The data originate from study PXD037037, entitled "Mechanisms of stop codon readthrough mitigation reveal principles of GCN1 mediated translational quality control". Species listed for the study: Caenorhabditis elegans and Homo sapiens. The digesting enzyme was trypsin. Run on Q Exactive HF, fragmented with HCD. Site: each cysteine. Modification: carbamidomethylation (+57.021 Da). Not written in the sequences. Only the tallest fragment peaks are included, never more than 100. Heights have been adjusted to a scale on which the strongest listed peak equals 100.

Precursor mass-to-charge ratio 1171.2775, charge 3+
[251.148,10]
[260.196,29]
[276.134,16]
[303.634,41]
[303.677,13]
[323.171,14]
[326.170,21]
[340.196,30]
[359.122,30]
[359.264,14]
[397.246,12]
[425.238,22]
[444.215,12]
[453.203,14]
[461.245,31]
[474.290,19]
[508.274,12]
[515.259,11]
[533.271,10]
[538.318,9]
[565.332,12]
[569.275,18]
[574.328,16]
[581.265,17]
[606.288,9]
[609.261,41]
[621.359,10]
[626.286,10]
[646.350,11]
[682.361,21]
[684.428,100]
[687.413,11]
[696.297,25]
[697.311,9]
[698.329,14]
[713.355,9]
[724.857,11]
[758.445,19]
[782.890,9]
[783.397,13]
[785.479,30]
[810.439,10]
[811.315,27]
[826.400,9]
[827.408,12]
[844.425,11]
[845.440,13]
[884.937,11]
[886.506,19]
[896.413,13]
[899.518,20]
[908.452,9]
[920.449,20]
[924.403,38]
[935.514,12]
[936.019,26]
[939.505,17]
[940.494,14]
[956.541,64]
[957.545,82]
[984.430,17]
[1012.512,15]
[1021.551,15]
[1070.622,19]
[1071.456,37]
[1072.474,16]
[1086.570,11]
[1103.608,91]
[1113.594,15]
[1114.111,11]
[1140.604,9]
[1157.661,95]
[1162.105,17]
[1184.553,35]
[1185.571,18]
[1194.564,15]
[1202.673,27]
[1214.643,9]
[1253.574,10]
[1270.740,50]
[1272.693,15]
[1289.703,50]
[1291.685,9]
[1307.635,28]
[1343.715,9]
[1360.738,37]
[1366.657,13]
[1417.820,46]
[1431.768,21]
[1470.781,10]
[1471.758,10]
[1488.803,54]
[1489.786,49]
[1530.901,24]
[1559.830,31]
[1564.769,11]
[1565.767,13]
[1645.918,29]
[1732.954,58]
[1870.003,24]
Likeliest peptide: GDNPNKPM(+15.99)NPLITGVFGAIAGAASVFGNTPLDVIK
Conf.: very high
Monoisotopic mass: 3510.8181 Da
Matched intensity: 44%
Cleavages seen: 21 of 34
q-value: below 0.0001
Source protein: Tricarboxylate transport protein, mitochondrial (SLC25A1, P53007)
Assignments:
260.20 y2
276.13 int FGA
326.17 int PLD
340.20 int PNK
359.26 y3
425.24 int PLDV
474.29 y4
538.32 int PLDVI
569.28 int PM(+15.99)NPL
609.26 b6-17
626.29 b6
682.36 int PM(+15.99)NPLI
684.43 y6
698.33 int PNKPM(+15.99)N
782.89 b15^2
783.40 b15^2 M+1
785.48 y7
884.94 b17^2
899.52 y8
920.45 b18^2
939.51 y9-17
956.54 y9
984.43 b9
1012.51 b20^2
1086.57 y10-17
1103.61 y10
1194.56 b11
1202.67 y11
1272.69 y12-17
1289.70 y12
1307.64 b12
1343.72 y13-17
1360.74 y13
1431.77 y14
1470.78 y15-18
1471.76 y15-17
1488.80 y15
1559.83 y16
1564.77 b15
1565.77 b15 M+1